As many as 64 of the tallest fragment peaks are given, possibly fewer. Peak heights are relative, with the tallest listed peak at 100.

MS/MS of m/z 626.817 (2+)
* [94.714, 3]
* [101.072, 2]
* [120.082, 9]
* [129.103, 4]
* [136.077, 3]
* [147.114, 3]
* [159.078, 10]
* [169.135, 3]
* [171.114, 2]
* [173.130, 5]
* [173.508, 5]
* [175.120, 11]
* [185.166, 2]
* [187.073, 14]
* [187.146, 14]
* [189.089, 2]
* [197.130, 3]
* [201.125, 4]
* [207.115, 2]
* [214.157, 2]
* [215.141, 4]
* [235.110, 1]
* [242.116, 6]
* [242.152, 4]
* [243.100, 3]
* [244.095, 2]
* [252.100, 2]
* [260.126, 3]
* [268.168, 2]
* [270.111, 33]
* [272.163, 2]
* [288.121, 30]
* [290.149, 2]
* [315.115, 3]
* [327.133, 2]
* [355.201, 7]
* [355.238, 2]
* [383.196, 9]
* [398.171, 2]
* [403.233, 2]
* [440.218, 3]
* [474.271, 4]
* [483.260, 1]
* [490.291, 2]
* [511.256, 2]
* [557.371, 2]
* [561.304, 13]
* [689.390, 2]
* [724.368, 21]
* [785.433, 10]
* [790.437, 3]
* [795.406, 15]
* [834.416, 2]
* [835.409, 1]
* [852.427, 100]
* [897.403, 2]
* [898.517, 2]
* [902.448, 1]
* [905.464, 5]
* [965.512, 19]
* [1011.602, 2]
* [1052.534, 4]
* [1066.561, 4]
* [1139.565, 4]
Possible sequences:
#1 DATIGAYSALDR (almost certain)
Modifications: none | Chemical formula: C53H85N15O20 | Calculated monoisotopic mass: 1251.6095 Da | Intensity explained: 75% | Bond coverage: 10 of 11 | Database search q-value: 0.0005 | Precursor neutral mass: 1251.619 Da
Assigned peaks: 852.427: y8; 270.111: b3-H2O; 288.121: b3; 724.368: y6; 965.512: y9; 795.406: y7; 187.146: int(TI-CO); 187.073: b2; 561.304: y5; 175.120: y1; 159.078: a2; 383.196: b4-H2O; 474.271: y4; 215.141: int(TI); 1066.561: y10; 242.152: int(IGA); 260.126: a3; 136.077: immonium Y; 197.130: int(TI-H2O); 440.218: b5-H2O; 171.114: int(IG); 834.416: y8-H2O; 511.256: b6-H2O; 290.149: y2; 403.233: y3; 207.115: int(AY-CO); 272.163: int(TIG); 483.260: y9++; 835.409: y8-NH3; 235.110: int(AY)

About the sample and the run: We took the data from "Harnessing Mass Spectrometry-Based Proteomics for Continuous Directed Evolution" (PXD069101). Species: Saccharomyces cerevisiae. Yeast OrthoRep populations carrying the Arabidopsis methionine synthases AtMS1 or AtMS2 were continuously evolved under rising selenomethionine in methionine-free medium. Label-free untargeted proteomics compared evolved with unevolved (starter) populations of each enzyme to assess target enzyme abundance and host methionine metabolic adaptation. Recorded for this sample: method: nano C18 LC, Orbitrap Fusion DDA, label-free. Protease: trypsin. The spectra were recorded with HCD fragmentation.